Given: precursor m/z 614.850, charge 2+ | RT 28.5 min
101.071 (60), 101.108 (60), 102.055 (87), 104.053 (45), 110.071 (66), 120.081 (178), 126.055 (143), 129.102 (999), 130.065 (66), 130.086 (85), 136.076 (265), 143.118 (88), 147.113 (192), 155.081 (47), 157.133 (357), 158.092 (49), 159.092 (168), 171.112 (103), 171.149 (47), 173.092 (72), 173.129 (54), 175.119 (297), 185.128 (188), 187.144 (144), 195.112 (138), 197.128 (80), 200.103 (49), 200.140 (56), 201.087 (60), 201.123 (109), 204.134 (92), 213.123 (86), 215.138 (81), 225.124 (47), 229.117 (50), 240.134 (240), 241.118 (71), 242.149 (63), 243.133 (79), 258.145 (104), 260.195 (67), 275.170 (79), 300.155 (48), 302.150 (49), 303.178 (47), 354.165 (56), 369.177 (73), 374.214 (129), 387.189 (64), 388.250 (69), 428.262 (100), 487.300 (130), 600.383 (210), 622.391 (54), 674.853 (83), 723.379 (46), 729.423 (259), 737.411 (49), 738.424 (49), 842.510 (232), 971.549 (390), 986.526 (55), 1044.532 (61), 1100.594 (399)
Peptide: KEELELLAQR (confident)
Modified residues: none; Formula: C53H93N15O18; Bonds covered: 9 of 9; Protein match: RPN1 N-terminal domain-containing protein (PCOR1329_LOCUS2386, A0ABN9PMC5); Order taken from the database: none
Annotated peaks: 175.119: y1 +R | 303.178: y2 +Q | 374.214: y3 +A | 487.300: y4 +L | 600.383: y5 +L | 729.423: y6 +E | 842.510: y7 +L | 971.549: y8 +E | 1100.594: y9 +E | 258.145: b2 +KE | 387.189: b3 +E | 158.092: y1-17 | 240.134: b2-18 | 241.118: b2-17 | 369.177: b3-18 | 101.108: a1 | 101.071: imm. Q | 102.055: imm. E

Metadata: The sample material stems from Prorocentrum donghaiense. Trypsin digestion, Strata-X C18 desalting, high-pH reversed-phase fractionation into 10 fractions, each analysed twice by nano-LC-MS/MS on a Q Exactive HF, data-dependent top-30 acquisition, label-free. Recorded for this sample: material: cells (field phytoplankton); setting: coastal sea, dinoflagellate bloom area; extract: tryptic peptides, high-pH reversed-phase fraction. The protease used was trypsin. Measured on Q Exactive HF (HCD).